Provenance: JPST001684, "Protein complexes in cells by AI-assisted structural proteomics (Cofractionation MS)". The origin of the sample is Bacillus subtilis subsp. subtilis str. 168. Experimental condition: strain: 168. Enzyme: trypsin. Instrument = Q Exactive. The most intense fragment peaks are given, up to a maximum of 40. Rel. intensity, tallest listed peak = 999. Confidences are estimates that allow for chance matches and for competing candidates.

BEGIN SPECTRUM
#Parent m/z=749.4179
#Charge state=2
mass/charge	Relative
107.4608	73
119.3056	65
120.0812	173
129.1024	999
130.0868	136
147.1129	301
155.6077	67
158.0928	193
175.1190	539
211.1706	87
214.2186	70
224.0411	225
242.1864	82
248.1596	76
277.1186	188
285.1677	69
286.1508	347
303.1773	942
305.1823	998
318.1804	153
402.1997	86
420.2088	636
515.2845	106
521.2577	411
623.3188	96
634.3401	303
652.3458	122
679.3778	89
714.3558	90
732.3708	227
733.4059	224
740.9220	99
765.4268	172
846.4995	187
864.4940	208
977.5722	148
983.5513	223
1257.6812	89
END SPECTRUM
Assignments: 147.1129 y1 +K, 248.1596 y2 +T, 305.1823 y3 +G, 420.2088 y4 +N(+0.98), 521.2577 y5 +T, 634.3401 y6 +I, 733.4059 y7 +V, 846.4995 y8 +L, 983.5513 y9 +H, 242.1864 b2 +KL, 515.2845 b5 +SAD, 652.3458 b6 +H, 765.4268 b7 +L, 864.4940 b8 +V, 977.5722 b9 +I, 129.1024 y1-H2O, 130.0868 y1-NH3, 402.1997 y4-H2O
Peptide: KLSADHLVITN(+0.98)GTK (confident, 99%)
Elemental formula: C65H112N18O22
Calculated mass: 1496.8199 Da
Precursor error: +0.9 ppm
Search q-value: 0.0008
Taxon: Bacillus subtilis
Measured neutral mass: 1496.821 Da